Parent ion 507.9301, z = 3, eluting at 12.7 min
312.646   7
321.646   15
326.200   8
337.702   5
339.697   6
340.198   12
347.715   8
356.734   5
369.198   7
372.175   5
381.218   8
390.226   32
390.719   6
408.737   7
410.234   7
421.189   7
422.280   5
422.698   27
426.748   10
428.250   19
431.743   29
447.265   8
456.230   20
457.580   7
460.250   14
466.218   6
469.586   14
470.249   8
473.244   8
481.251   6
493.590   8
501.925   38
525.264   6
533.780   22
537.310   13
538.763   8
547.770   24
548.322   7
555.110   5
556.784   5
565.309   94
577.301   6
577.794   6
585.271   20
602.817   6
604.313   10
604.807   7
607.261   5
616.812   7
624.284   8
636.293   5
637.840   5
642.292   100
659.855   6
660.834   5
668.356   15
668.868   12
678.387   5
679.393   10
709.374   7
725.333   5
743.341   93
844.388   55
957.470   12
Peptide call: DAKLHITTGESGHR
Reliability: 99%
PTMs: none
Chemical formula: C63H104N22O22
Calculated monoisotopic mass: 1520.7696 Da
Precursor error: -0.7 ppm
Neutral mass: 1520.768 Da
Interpreted peaks:
312.646   7 [y6-H2O^2]
321.646   15 [y6^2]
326.200   8 [?]
337.702   5 [?]
339.697   6 [b6^2]
340.198   12 [?]
347.715   8 [?]
356.734   5 [?]
369.198   7 [y3]
372.175   5 [y7^2]
381.218   8 [b7-H2O^2]
390.226   32 [b7^2]
390.719   6 [?]
408.737   7 [?]
410.234   7 [b4-H2O]
421.189   7 [?]
422.280   5 [?]
422.698   27 [y8^2]
426.748   10 [?]
428.250   19 [b4]
431.743   29 [b8-H2O^2]
447.265   8 [?]
456.230   20 [y4]
457.580   7 [?]
460.250   14 [b9-H2O^2]
466.218   6 [?]
469.586   14 [y13^3]
470.249   8 [?]
473.244   8 [?]
481.251   6 [?]
493.590   8 [?]
501.925   38 [precursor-H2O^3]
525.264   6 [b10-NH3^2]
533.780   22 [b10^2]
537.310   13 [a5]
538.763   8 [y10-H2O^2]
547.770   24 [y10^2]
548.322   7 [?]
555.110   5 [?]
556.784   5 [?]
565.309   94 [b5]
577.301   6 [b11^2]
577.794   6 [?]
585.271   20 [y5]
602.817   6 [?]
604.313   10 [y11^2]
604.807   7 [?]
607.261   5 [?]
616.812   7 [?]
624.284   8 [y6-H2O]
636.293   5 [?]
637.840   5 [?]
642.292   100 [y6]
659.855   6 [y12-NH3^2]
660.834   5 [?]
668.356   15 [y12^2]
668.868   12 [?]
678.387   5 [b6]
679.393   10 [?]
709.374   7 [?]
725.333   5 [y7-H2O]
743.341   93 [y7]
844.388   55 [y8]
957.470   12 [y9]

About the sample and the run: Organism: Mycobacterium phage Bxb1. Sample conditions: material: purified phage particles; extract: SDS lysate, S-trap tryptic digest. Proteolysis was carried out with trypsin. Which instrument? timsTOF Pro 2.